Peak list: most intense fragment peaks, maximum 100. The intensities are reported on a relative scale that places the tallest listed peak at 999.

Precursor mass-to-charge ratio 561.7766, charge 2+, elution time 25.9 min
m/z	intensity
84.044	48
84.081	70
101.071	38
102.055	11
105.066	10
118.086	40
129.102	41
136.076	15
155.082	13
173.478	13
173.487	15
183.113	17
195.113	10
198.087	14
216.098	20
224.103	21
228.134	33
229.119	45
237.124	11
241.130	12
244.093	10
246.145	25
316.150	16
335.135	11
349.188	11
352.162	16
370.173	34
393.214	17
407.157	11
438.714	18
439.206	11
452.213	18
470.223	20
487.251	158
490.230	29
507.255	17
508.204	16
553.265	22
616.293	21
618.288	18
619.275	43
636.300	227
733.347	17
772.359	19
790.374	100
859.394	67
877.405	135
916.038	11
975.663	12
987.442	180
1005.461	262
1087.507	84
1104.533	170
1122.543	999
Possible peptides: {"KTYNEPGSQV": 0.99}
PTMs: none; Elemental formula: C48H75N13O18; Monoisotopic mass: 1121.5353 Da; Matched intensity: 80%; Bond coverage: 7 of 9; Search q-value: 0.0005; Residues the ladder does not order: K1-Y3
What each peak is:
- immonium E-H2O, 84.044
- immonium K-NH3, 84.081
- immonium Q, 101.071
- immonium E, 102.055
- y1, 118.086
- immonium Y, 136.076
- internal PG, 155.082
- internal SQ-H2O, 198.087
- internal SQ, 216.098
- y2-H2O, 228.134
- y2-NH3, 229.119
- internal NE, 244.093
- y2, 246.145
- y3-NH3, 316.150
- internal PGSQ, 370.173
- b3, 393.214
- internal YNE, 407.157
- b8++, 439.206
- y5-NH3, 470.223
- y5, 487.251
- b4-NH3, 490.230
- b4, 507.255
- internal TYNE, 508.204
- precursor-NH3++, 553.265
- y6, 616.293
- b5-H2O, 618.288
- b5-NH3, 619.275
- b5, 636.300
- b6, 733.347
- b7-H2O, 772.359
- b7, 790.374
- b8-H2O, 859.394
- b8, 877.405
- b9, 1005.461
- precursor, 1122.543

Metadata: This one is from Homo sapiens. The sample: run type: fraction series; strain: SK-N-MC expressing HLA-A*02:01; material: cells; health: Ewing sarcoma; treatment: untreated; extract: HLA class I peptides (bb7.2 immunoprecipitation); fraction: 9. No digest: the peptides were measured without adding a protease. Data were collected on Orbitrap Fusion.